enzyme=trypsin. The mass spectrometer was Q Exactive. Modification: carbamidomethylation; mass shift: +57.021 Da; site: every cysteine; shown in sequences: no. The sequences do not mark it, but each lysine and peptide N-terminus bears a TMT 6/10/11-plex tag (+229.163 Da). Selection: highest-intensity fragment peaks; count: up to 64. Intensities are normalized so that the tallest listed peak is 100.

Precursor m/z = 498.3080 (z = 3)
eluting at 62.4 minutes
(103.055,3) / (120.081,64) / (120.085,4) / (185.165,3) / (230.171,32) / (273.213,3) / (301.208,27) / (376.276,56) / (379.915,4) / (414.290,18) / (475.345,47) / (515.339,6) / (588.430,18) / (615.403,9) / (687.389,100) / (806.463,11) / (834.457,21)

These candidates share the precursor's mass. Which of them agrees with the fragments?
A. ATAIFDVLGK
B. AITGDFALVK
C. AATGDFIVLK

The peptide is AITGDFALVK (B). The number of matched b and y ions is 2 for A, 8 for B and 3 for C.

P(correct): 99%
Annotation:
b5	687.39
imm(F)	120.08
y1	376.28
y2	475.35
cleaved tag	230.17
b1	301.21
b6	834.46
y3	588.43
b2	414.29
a6	806.46
b3	515.34
a1	273.21